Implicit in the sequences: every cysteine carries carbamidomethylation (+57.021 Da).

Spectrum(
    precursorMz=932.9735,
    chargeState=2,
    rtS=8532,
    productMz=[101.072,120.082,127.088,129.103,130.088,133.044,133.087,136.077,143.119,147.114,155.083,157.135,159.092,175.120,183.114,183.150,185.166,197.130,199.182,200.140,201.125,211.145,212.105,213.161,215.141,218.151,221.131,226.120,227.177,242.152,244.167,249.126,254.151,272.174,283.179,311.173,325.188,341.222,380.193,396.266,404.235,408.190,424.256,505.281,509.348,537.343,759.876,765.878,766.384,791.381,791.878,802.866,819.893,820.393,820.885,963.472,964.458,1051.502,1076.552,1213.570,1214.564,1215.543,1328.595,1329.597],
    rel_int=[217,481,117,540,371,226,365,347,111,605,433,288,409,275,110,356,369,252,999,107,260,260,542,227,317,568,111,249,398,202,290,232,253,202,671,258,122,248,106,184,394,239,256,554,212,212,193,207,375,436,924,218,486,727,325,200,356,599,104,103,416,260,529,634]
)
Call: LLGPGVNYSGCQ(+0.98)ITWAK
Reliability: confident
Alternative assignments: none
Explained intensity: 53%
Bonds covered: 10 of 16
From protein: Signal transducer and activator of transcription 3 (STAT3, P40763)
Residues: 532-548
Observed mass: 1863.932 Da
Order not shown by the fragments: P4-V6, G10-I13
Assignments: 129.103 (y1-H2O), 130.088 (y1-NH3), 133.044 (imm. C(cam)), 136.077 (imm. Y), 147.114 (y1), 159.092 (imm. W), 199.182 (a2), 200.140 (y2-H2O), 201.125 (y2-NH3), 212.105 (int GPG), 218.151 (y2), 227.177 (b2), 254.151 (int PGV), 311.173 (int GPGV), 325.188 (int LGPG), 404.235 (y3), 505.281 (y4), 509.348 (a6), 537.343 (b6), 791.381 (y14 2+), 819.893 (y15 2+), 820.393 (y15 2+ isotope), 964.458 (y8), 1051.502 (y9), 1214.564 (y10), 1328.595 (y11), 1329.597 (y11 isotope)

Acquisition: The material is from Homo sapiens. Experimental condition: method: Q Exactive, LC-MS/MS. Cleavage enzyme: trypsin. Peptide fragmentation: HCD.